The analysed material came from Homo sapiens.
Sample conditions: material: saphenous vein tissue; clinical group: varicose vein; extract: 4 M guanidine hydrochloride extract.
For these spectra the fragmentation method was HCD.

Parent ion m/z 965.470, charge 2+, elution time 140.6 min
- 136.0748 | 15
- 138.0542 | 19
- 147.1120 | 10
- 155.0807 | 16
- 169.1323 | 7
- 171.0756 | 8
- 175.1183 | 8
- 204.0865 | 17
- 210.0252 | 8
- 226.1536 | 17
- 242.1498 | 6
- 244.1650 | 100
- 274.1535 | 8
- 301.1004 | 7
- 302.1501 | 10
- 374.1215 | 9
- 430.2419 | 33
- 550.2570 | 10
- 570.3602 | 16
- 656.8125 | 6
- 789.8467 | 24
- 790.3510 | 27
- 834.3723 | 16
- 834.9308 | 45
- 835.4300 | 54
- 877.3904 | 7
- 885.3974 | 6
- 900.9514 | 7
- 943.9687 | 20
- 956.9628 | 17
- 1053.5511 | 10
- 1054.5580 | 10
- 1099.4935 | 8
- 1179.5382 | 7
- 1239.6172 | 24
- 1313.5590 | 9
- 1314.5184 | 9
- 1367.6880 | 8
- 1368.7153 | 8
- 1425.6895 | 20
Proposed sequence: [+43.0058]-SMPGFKGEGPDVDVNLPK [highly likely, 90%]
Chemical formula: C84H132N22O28S
Cleavages seen: 6 of 17
From protein: Neuroblast differentiation-associated protein AHNAK (AHNAK, Q09666)
Organism: Homo sapiens
Measured neutral mass: 1928.925 Da
Residues whose order the peaks leave open: S1-M2, P3-K6, G7-E8, G9-D13, V14-L16
Assignments:
m/z 147.1120: y1+
m/z 226.1536: y2-H2O+
m/z 244.1650: y2+
m/z 302.1501: PGF internal
m/z 430.2419: PGFK internal
m/z 570.3602: y5+
m/z 834.9308: y16++
m/z 835.4300: y16++ iso1
m/z 877.3904: b8+
m/z 956.9628: precursor-NH3++
m/z 1053.5511: y10+
m/z 1054.5580: y10+ iso1
m/z 1239.6172: y12+